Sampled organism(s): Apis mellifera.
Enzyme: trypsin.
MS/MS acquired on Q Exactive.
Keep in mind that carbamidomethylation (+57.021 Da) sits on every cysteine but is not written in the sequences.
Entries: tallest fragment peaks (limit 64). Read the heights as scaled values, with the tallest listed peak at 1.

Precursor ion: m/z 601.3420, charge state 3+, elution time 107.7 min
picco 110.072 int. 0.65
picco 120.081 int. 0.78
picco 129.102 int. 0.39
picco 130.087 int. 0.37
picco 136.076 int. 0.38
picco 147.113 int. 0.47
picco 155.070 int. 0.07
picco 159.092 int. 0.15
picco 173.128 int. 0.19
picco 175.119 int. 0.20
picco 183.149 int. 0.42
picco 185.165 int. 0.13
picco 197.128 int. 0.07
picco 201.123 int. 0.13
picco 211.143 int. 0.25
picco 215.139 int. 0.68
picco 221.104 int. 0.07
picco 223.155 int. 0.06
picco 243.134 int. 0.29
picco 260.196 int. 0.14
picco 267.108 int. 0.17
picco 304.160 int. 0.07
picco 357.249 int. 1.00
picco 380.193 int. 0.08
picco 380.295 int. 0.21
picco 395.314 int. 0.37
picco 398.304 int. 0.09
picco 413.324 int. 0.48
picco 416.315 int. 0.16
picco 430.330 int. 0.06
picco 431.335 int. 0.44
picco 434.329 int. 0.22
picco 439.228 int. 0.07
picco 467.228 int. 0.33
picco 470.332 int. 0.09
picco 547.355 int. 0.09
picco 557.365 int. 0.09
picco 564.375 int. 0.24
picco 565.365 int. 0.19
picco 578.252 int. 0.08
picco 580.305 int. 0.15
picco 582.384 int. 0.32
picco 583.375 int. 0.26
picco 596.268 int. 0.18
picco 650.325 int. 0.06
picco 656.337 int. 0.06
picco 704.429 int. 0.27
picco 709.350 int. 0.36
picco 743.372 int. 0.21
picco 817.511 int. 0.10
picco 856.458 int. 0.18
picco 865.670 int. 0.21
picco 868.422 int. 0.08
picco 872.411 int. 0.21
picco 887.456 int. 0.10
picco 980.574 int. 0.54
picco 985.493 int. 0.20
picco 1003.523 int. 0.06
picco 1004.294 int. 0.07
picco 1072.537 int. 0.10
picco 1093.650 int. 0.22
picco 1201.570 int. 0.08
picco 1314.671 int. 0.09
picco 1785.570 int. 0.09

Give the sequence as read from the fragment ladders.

The precursor at m/z 601.3420 with charge 3+ has a neutral mass of 1801.004 Da.

y ladder, starting at 19.018 for water plus a proton, read from the C-terminus:
y1 147.113: +128.095 = K
y2 260.196: +113.083 = L/I
y3 357.249: +97.053 = P
y4 470.332: +113.083 = L/I
y5 557.365: +87.033 = S
y6 704.429: +147.064 = F
y7 817.511: +113.082 = L/I
y8 980.574: +163.063 = Y
y9 1093.650: +113.076 = L/I
Whole peptide (MH+) minus the last y ion: 708.36 = a gap, not read here

Here is the b series, read from the N-terminus and starting from a proton (1.007):
b2 243.134: +242.127 = perhaps E + L/I, or K + N (order unknown)
b? 709.350: +466.216 = a gap, not read here
b? 985.493: +276.143 = perhaps L/I + Y (order unknown)

Putting the steps together: [242.127 Da][466.216 Da]LYLFSLPLK. This is not a full sequence. Each L may be isoleucine.

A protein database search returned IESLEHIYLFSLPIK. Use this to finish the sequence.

242.127 Da is IE, whose residues add up to 242.127.
466.216 Da is SLEH, whose residues add up to 466.218.
Its calculated mass is 1801.003 Da, and the precursor gives 1801.004.

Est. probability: 0.99
Peak assignments: 110.072 is imm(H), 120.081 is imm(F), 129.102 is y1-H2O, 130.087 is y1-NH3, 136.076 is imm(Y), 147.113 is y1, 173.128 is SL-CO internal, 183.149 is LP-CO internal, 201.123 is SL internal, 211.143 is LP internal, 215.139 is a2, 243.134 is b2, 260.196 is y2, 267.108 is EH internal, 357.249 is y3, 380.193 is LEH internal, 470.332 is y4, 557.365 is y5, 704.429 is y6, 709.350 is b6, 817.511 is y7, 980.574 is y8, 985.493 is b8, 1093.650 is y9, 1314.671 is b11-H2O